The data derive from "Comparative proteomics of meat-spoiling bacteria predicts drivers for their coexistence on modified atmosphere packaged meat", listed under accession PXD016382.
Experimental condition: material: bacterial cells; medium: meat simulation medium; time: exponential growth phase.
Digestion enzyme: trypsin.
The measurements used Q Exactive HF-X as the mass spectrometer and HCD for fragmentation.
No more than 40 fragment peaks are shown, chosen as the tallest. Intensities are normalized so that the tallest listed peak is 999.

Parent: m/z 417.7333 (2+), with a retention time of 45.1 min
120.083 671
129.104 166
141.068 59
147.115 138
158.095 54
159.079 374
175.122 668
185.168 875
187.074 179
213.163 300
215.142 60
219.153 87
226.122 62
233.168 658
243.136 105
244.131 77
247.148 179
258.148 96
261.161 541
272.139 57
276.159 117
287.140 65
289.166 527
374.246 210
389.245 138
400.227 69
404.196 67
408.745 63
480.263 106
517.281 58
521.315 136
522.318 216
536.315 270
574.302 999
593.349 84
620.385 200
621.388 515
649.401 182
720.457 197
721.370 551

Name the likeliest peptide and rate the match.
IFGLDNR
Confidence: secure, 99%

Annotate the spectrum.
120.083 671 imm. F
129.104 166 none
141.068 59 none
147.115 138 none
158.095 54 y1-NH3
159.079 374 none
175.122 668 y1
185.168 875 none
187.074 179 none
213.163 300 none
215.142 60 none
219.153 87 none
226.122 62 none
233.168 658 a2
243.136 105 none
244.131 77 none
247.148 179 none
258.148 96 none
261.161 541 b2
272.139 57 y2-NH3
276.159 117 none
287.140 65 none
289.166 527 y2
374.246 210 none
389.245 138 none
400.227 69 none
404.196 67 y3
408.745 63 none
480.263 106 none
517.281 58 y4
521.315 136 none
522.318 216 none
536.315 270 none
574.302 999 y5
593.349 84 none
620.385 200 none
621.388 515 none
649.401 182 none
720.457 197 none
721.370 551 y6

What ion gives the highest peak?
It is y5 at m/z 574.302: the last 5 residues (GLDNR), charge 1+.

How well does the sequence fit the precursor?
Against the calculated m/z of 417.7271, the error is +15.0 ppm.

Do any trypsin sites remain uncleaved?
Missed cleavages: none.